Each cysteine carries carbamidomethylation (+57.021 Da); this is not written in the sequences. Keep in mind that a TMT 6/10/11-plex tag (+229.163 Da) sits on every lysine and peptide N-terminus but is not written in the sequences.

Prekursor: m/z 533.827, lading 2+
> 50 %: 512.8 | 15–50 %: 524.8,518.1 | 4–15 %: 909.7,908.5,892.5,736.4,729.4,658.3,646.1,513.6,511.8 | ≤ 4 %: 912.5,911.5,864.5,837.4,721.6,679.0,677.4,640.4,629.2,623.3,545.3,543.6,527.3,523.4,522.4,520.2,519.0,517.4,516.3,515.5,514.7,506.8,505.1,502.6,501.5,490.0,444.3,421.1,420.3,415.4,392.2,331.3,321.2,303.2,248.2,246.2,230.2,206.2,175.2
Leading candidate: TLTIAYR
Chance of being right: 99%
Modifications: only the fixed ones | Elemental formula: C46[13C]4H84N11[15N]O13 | Source protein: Ion-transporting P-type ATPase (PAPYR_935, A0ABQ8UT67) | Protein positions: 609-615 | Protein's organism: Paratrimastix pyriformis | Measured neutral mass: 1065.639 Da | Order not fixed by the main ion series: none
Matched peaks: precursor-H2O^2 at 524.8, b5 at 729.4, b4 at 658.3, b6 at 892.5, y6 at 736.4, y2-NH3 at 321.2, y5 at 623.3, y1 at 175.2, b3 at 545.3, b1 at 331.3

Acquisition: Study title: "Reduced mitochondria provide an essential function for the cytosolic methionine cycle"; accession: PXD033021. The sample was sourced from Paratrimastix pyriformis. The study maps the subcellular proteome of the free-living anaerobic flagellate Paratrimastix pyriformis, which has reduced mitochondria, using LOPIT. Differential centrifugation fractions were TMT-labelled, pooled into one multiplex and split into high-pH reversed-phase fractions, to assign proteins to organelles including those of one-carbon folate metabolism. Sample details: material: cells; tmt channels: differential centrifugation subcellular fractions (LOPIT). Digestion was done with trypsin. Recorded with CID fragmentation (instrument: Orbitrap Fusion). The fragment scans are low resolution (about ±0.5 m/z).